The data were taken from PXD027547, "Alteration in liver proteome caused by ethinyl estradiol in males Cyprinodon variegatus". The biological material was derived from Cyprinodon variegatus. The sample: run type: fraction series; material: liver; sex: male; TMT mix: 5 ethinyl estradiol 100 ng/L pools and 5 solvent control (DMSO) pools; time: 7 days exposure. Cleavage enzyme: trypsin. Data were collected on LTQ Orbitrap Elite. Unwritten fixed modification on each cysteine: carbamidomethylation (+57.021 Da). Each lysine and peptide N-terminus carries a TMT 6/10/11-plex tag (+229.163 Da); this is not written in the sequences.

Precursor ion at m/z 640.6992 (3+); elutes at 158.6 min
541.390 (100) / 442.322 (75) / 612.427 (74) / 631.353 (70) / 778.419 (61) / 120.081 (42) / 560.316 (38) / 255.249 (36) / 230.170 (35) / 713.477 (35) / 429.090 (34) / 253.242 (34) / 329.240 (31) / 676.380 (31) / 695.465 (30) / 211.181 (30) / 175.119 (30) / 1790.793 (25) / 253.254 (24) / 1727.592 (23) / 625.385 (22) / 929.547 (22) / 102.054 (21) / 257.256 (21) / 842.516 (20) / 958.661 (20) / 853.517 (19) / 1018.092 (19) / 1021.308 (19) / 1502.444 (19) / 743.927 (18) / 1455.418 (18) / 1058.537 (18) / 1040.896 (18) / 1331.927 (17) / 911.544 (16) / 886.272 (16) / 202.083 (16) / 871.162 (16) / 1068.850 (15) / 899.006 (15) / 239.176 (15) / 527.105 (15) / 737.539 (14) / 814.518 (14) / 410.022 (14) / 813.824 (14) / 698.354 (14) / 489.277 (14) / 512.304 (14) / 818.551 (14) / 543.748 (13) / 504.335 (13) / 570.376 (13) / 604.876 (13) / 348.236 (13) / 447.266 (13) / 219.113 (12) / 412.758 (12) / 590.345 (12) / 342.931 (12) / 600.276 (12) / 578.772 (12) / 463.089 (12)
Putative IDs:
1. VLVATESNVFAALNSR | very strong
Modifications: only the fixed ones; Monoisotopic mass: 1919.0679 Da; Intensity explained: 49%; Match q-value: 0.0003; Protein: ER membrane protein complex subunit 1 (A0A3Q2C949); Taxon: Cyprinodon variegatus
Marked peaks:
* 175.119 = y1
* 489.277 = y4
* 560.316 = y5
* 631.353 = y6
* 778.419 = y7
* 329.240 = b1
* 442.322 = b2
* 541.390 = b3
* 612.427 = b4
* 713.477 = b5
* 842.516 = b6
* 929.547 = b7
* 695.465 = b5-H2O
* 911.544 = b7-H2O
* 814.518 = a6
* 202.083 = internal-SN
* 219.113 = internal-FA
* 102.054 = imm E
* 120.081 = imm F
* 230.170 = cleaved tag